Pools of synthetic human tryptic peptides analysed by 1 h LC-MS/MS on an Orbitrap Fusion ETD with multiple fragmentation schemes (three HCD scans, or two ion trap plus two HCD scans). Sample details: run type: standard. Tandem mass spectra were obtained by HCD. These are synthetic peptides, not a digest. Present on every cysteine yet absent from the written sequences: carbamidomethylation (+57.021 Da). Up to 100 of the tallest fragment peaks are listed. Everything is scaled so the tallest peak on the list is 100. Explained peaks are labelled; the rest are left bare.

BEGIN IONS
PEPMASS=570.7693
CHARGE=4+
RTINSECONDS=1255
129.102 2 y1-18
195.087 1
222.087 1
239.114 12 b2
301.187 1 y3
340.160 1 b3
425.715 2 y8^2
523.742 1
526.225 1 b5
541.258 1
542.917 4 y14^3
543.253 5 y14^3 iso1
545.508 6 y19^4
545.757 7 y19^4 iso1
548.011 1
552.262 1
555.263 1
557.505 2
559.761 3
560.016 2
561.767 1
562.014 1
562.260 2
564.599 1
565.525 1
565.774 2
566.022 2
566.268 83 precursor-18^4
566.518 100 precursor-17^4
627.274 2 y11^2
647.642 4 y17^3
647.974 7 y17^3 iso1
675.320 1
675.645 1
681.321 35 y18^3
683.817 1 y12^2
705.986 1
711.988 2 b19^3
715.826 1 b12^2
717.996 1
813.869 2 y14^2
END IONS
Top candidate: THTGEKPYICNECGKGFPGK (90%)
Matched intensity: 90%; Precursor neutral mass: 2279.048 Da; Residues whose order the peaks leave open: G4-E5, P7-Y8, C10-E12, C13-F17, P18-G19